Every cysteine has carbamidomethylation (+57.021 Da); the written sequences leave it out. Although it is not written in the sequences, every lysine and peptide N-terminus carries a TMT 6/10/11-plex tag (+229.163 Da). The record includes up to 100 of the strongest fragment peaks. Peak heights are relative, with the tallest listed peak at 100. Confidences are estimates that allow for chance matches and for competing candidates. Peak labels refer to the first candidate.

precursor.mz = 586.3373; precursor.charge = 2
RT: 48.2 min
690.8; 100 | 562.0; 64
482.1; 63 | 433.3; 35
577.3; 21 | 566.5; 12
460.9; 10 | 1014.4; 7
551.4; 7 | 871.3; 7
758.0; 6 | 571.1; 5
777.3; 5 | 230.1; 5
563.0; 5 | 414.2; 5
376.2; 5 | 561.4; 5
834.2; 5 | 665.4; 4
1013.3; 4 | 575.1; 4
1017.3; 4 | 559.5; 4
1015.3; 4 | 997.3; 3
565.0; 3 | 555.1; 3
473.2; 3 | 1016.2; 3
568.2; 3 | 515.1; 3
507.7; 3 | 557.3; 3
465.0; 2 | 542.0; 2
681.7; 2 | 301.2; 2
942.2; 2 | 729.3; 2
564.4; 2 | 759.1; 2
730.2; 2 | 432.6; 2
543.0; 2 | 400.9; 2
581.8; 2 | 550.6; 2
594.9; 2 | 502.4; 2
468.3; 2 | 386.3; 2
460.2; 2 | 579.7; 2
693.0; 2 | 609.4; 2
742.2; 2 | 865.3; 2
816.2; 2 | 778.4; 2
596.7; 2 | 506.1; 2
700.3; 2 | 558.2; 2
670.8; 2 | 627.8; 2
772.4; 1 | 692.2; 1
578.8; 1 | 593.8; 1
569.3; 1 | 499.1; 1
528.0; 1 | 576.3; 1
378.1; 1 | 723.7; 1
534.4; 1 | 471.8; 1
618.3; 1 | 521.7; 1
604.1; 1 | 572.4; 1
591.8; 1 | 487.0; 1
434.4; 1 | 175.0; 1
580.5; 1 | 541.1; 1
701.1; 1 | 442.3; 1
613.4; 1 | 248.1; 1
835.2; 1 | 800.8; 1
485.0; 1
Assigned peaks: 482.1 y4 | 871.3 y7 +IYL | 301.2 b1 +A | 414.2 b2 +I | 777.3 b5 +YLS | 465.0 y4-NH3 | 778.4 b5 M+1
Best candidate: AIYLSGYR 70%; else ALYLSGYR 25%
Neutral mass: 1170.660 Da

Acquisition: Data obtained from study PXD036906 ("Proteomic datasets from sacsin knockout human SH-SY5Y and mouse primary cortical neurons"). organism=Mus musculus. The proteins underwent trypsin digestion. Fragmentation used: CID. The fragment scans are low resolution (about ±0.5 m/z).